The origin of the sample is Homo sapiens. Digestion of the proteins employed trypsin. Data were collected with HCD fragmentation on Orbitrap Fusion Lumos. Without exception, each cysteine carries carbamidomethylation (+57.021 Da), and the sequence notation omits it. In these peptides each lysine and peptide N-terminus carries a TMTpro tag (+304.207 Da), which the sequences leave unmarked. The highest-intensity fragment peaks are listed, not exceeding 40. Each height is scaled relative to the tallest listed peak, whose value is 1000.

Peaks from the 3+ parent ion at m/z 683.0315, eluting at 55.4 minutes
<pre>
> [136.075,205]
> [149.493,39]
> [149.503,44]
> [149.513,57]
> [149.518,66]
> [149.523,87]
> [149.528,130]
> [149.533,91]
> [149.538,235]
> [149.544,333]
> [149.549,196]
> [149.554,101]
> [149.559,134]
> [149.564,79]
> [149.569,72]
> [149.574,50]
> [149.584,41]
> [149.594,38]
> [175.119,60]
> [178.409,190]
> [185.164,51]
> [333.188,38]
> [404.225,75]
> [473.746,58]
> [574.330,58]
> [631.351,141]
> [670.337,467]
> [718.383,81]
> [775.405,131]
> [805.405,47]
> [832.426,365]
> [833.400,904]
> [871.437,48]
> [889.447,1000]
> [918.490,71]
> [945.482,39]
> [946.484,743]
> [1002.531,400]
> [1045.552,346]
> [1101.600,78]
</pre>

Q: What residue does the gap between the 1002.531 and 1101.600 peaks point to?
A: Gap of 99.069 observed, consistent with residue mass 99.068 for valine (V).

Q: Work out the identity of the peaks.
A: y1 +R = 175.119, y3 +SA = 333.188, y4 +A = 404.225, y6 +GL = 574.330, y7 +G = 631.351, y8 +S = 718.383, y9 +G = 775.405, y10 +G = 832.426, y11 +G = 889.447, y12 +I = 1002.531, y13 +V = 1101.600, b3 +SYD = 670.337, b4 +Y = 833.400, b5 +L = 946.484, b6 +V = 1045.552, y11-H2O = 871.437, a4 = 805.405, a5 = 918.490, Imm-Y = 136.075

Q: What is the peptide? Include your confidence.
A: SYDYLVIGGGSGGLASAR
Assignment confidence: 99%

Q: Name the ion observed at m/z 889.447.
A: The peak at m/z 889.447 is y11: the last 11 residues (GGGSGGLASAR), charge 1+.